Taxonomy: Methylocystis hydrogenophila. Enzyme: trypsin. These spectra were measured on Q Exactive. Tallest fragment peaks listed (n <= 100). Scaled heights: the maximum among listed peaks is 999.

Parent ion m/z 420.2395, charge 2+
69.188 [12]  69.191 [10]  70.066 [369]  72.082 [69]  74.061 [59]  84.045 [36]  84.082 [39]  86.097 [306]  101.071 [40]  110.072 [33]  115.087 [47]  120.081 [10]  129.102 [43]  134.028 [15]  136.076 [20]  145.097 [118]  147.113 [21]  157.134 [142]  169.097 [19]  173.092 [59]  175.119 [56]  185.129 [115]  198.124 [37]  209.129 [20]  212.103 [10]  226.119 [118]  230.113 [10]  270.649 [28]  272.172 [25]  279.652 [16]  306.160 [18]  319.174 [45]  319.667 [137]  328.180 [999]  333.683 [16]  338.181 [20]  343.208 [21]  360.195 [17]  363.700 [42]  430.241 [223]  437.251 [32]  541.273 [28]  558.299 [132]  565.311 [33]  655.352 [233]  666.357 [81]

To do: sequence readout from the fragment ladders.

Precursor at m/z 420.2395 and 2+, hence neutral mass 838.464 Da.

y series from the C-terminal end, starting value H2O + H+ (19.018):
y1 175.119: +156.101 = R
y2 272.172: +97.053 = P
y3 343.208: +71.036 = A
y4 430.241: +87.033 = S
y5 558.299: +128.058 = Q
y6 655.352: +97.053 = P
From the last y ion up to MH+: 184.12 = a gap that could be A + L/I

From these steps alone: {184.12}PQSAPR.

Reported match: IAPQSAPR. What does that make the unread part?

184.12 Da is IA, whose residues add up to 184.121.
Its calculated mass is 838.466 Da, and the precursor gives 838.464.

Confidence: very strong, 99%
Ion assignments:
immonium P: 70.07
immonium Q-NH3: 84.05
immonium L/I: 86.10
immonium Q: 101.07
a2: 157.13
internal AP: 169.10
y1: 175.12
b2: 185.13
internal PQ-CO: 198.12
internal PQ: 226.12
y5-H2O++: 270.65
y2: 272.17
y5++: 279.65
y6-H2O++: 319.17
y6-NH3++: 319.67
y6++: 328.18
y3: 343.21
y7++: 363.70
y4: 430.24
y5-NH3: 541.27
y5: 558.30
y6: 655.35